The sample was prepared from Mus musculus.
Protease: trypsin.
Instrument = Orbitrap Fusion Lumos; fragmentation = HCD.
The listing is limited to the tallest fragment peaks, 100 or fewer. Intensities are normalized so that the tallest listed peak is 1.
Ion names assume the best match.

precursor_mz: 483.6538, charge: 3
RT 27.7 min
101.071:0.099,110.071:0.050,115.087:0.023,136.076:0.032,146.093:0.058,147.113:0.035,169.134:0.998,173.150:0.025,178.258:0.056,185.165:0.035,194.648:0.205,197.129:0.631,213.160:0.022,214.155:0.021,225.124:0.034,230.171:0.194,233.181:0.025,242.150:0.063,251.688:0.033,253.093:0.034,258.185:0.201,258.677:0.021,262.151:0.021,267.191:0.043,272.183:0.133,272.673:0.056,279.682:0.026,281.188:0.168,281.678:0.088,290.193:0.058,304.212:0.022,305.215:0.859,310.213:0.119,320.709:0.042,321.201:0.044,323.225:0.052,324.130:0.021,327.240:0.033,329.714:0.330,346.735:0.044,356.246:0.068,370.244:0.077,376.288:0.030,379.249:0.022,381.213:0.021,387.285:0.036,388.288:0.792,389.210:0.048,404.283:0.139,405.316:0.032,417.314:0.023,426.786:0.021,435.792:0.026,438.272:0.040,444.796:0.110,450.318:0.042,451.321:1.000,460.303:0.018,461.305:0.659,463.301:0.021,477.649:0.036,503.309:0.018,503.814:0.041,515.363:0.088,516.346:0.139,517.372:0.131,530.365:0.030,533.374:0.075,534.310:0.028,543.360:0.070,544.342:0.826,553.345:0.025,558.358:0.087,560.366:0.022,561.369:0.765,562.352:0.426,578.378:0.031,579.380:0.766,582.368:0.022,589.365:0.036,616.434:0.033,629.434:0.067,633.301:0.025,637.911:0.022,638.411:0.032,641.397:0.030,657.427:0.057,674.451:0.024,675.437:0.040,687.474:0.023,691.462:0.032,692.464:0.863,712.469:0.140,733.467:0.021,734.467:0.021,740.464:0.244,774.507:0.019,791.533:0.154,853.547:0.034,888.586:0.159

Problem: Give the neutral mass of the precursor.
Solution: A neutral mass of 1447.940 Da follows from (m/z − 1.00728) × 3.

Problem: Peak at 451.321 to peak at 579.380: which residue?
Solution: A gap of 128.059 fits glutamine (Q), residue mass 128.059.

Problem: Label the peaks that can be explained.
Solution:
mz,ion
451.321,y1 +K[+304.2071]
579.380,y2 +Q
290.193,y2(2+)
692.464,y3 +L
346.735,y3(2+)
791.533,y4 +V
888.586,y5 +P
444.796,y5(2+)
561.369,b2 +QK[+304.2071]
281.188,b2(2+)
329.714,b3(2+) +P
379.249,b4(2+) +V
435.792,b5(2+) +L
562.352,y2-NH3
281.678,y2-NH3(2+)
674.451,y3-H2O
675.437,y3-NH3
774.507,y4-NH3
543.360,b2-H2O
544.342,b2-NH3
272.183,b2-H2O(2+)
272.673,b2-NH3(2+)
641.397,b3-NH3
320.709,b3-H2O(2+)
321.201,b3-NH3(2+)
740.464,b4-NH3
370.244,b4-H2O(2+)
853.547,b5-NH3
426.786,b5-H2O(2+)
101.071,a1
533.374,a2
477.649,prec-H2O(3+)
169.134,internal PV-CO
185.165,internal VL-CO
197.129,internal PV
213.160,internal VL
214.155,internal LQ-CO
242.150,internal LQ
310.213,internal PVL
438.272,internal PVLQ
530.365,internal K[+304.2071]P
629.434,internal K[+304.2071]PV
305.215,cleaved tag

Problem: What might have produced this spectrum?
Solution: QK[+304.2071]PVLQK[+304.2071]
Reliability: fairly confident
Other contenders: none in contention

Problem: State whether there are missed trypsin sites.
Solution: Missed cleavages: none.

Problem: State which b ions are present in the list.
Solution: b2, b3, b4 and b5.

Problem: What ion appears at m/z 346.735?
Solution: m/z 346.735 corresponds to y3(2+), i.e. the last 3 residues (LQK), charge 2+.

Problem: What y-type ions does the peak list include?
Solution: y1, y2, y3, y4 and y5.